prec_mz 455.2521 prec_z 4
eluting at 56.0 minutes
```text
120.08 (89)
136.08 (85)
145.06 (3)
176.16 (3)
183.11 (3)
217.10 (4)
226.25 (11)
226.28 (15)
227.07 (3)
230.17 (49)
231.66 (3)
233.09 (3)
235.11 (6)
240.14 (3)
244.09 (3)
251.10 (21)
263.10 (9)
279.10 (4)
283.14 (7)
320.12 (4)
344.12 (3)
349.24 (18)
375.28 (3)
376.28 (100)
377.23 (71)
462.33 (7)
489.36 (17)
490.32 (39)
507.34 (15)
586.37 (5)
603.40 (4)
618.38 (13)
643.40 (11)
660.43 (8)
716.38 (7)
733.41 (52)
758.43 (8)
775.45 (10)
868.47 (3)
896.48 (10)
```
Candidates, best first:
#1 [TMT6plex]-FLQDYFDGNLK[TMT6plex] (confident, 99%)
Chemical formula: C80[13C]8H130N16[15N]2O23 | Calculated monoisotopic mass: 1816.9765 Da | Precursor error: +1.5 ppm | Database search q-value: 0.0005 | Protein match: Protein disulfide-isomerase A3 (PDIA3, P30101) | Taxon: Homo sapiens | Precursor neutral mass: 1816.979 Da | Order not shown by the fragments: none
Assigned peaks:
m/z 376.28: y1
m/z 120.08: immonium F
m/z 136.08: immonium Y
m/z 377.23: b1
m/z 733.41: b4
m/z 230.17: intact tag
m/z 490.32: b2
m/z 251.10: internal-DY-CO
m/z 349.24: a1
m/z 489.36: y2
m/z 618.38: b3
m/z 643.40: y4-NH3
m/z 775.45: y5
m/z 896.48: b5
m/z 263.10: internal-FD
m/z 758.43: y5-NH3
m/z 660.43: y4
m/z 462.33: a2
m/z 716.38: b4-NH3
m/z 235.11: internal-FD-CO
m/z 586.37: y3-NH3
m/z 279.10: internal-DY
m/z 320.12: internal-FDG
m/z 603.40: y3
m/z 244.09: internal-QD

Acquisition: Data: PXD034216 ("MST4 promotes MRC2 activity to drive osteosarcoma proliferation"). Biological source: Homo sapiens. The study examines how the kinase MST4 drives osteosarcoma cell proliferation. SaOS-2 osteosarcoma cells overexpressing MST4 were compared with empty-vector control cells (three dish replicates each) by TMT-labelled quantitative proteomics, with follow-up PRM validation and siRNA knockdown of candidate proteins. Sample details: strain: SaOS-2; material: osteosarcoma cells; tmt mix: MST4 overexpression and empty vector control, three replicates each. The protease used was trypsin. Fragmentation was carried out by HCD, with Orbitrap Fusion as the instrument.